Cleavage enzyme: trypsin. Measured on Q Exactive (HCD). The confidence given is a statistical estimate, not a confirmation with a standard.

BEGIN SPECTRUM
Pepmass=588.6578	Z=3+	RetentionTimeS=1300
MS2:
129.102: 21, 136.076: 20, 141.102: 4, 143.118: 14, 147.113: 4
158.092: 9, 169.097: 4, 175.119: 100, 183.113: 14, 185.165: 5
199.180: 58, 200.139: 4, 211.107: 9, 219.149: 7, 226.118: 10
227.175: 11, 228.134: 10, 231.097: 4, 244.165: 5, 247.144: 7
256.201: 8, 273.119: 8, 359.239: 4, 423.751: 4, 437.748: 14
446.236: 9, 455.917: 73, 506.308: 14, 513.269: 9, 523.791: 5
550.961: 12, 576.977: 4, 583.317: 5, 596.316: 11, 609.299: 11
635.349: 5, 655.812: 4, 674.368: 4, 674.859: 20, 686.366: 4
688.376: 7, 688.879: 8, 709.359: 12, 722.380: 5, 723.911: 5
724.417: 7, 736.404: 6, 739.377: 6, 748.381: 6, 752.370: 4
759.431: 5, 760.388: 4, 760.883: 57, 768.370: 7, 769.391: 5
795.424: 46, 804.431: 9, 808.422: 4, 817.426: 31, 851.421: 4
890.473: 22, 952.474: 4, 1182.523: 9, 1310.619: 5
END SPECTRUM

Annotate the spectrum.
  175.119 y1 +R
  446.236 y4 +GVD
  609.299 y5 +Y
  722.380 y6 +L
  890.473 y8 +PA
  523.791 y9^2+ +R
  769.391 y13^2+
  513.269 y13^3+
  550.961 y14^3+ +I
  227.175 b2 +II
  437.748 b7^2+
  688.376 b12^2+
  795.424 b14^2+ +VD
  158.092 y1-17
  273.119 y2-17
  674.368 y11-18^2+
  674.859 y11-17^2+
  760.388 y13-18^2+
  760.883 y13-17^2+
  817.426 y14-17^2+
  199.180 a2
  256.201 a3
  141.102 int(PA-28)
  169.097 int(PA)
  136.076 Y immonium
  688.879 b12^2+ 13C

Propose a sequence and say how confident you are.
1) IIGDYRRPALYGVDR	confident, 99%
Likely also present: LNPQKDDTDTEFALR [z=3] - b2 228.134, y3 359.239, y4 506.308, y5 635.349, y7 851.421, y8 952.474, y10 1182.523, y11 1310.619